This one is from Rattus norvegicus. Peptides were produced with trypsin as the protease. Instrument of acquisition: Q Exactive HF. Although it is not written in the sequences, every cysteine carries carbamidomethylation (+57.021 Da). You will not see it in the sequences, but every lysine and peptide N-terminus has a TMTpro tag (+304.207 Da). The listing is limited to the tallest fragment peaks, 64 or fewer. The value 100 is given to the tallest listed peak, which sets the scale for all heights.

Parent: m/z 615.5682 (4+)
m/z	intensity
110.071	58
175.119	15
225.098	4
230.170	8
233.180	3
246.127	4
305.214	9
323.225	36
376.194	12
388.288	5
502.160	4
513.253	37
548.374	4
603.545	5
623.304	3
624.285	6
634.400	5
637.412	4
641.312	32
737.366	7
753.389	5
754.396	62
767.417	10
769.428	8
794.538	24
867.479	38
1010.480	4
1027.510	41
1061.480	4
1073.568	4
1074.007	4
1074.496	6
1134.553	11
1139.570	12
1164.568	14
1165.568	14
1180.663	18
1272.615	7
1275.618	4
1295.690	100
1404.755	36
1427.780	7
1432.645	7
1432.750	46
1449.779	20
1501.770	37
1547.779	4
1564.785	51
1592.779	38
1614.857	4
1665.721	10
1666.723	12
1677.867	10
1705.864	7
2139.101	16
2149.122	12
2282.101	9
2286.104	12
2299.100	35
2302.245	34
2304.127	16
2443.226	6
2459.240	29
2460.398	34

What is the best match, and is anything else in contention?
GKPCEDHCILQHSNR
How sure: very high

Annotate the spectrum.
110.071 imm(H), 175.119 y1, 225.098 int. HS, 305.214 intact tag, 376.194 y3, 502.160 int. PCED, 513.253 y4, 623.304 y5-H2O, 624.285 y5-NH3, 641.312 y5, 737.366 y6-NH3, 754.396 y6, 794.538 b2, 867.479 y7, 1010.480 y8-NH3, 1027.510 y8, 1134.553 b14-NH3++, 1164.568 y9, 1165.568 y9 isotope, 1180.663 b5, 1295.690 b6, 1404.755 a7, 1432.750 b7, 1564.785 a8, 1592.779 b8, 1665.721 y13, 1666.723 y13 isotope, 1677.867 a9, 1705.864 b9, 2459.240 prec

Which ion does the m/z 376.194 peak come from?
The ion observed at m/z 376.194 is y3. It represents the last 3 residues (SNR), charge 1+.

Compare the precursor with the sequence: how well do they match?
That is an error of -0.7 ppm, since the calculated m/z is 615.5686.